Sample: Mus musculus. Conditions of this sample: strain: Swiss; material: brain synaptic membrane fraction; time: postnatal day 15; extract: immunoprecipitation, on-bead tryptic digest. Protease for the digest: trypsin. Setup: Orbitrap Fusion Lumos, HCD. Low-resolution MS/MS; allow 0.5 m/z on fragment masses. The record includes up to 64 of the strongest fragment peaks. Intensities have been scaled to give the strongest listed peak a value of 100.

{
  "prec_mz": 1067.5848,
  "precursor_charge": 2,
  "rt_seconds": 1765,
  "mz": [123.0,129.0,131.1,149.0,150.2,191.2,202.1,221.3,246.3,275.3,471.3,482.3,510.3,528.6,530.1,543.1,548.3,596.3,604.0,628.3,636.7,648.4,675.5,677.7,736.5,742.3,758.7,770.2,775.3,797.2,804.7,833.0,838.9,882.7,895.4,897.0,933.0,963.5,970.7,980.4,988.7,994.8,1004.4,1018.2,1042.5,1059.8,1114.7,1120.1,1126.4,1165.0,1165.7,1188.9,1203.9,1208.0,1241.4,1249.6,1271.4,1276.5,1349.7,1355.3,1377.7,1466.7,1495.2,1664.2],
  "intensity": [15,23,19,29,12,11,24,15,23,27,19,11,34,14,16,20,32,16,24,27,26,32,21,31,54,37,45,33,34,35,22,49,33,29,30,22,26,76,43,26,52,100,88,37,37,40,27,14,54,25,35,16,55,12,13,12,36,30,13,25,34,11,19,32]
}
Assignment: SASPQPAFHLKPDTPVSVKK
Assignment confidence: 0.90
PTMs: none
Chemical formula: C97H156N26O28
Precursor mass error: -1.5 ppm
Cleavages seen: 7 of 19
Taxon: Mus musculus
Measured neutral mass: 2133.155 Da
Residues whose order the peaks leave open: S1-A2, P4-Q5, P6-K11, P12-D13, T14-V18
Fragment matches: 131.1 = a2, 246.3 = b3, 275.3 = y2, 471.3 = b5, 758.7 = y7, 970.7 = y9, 988.7 = y18++, 994.8 = b19++, 1165.0 = b11, 1664.2 = y15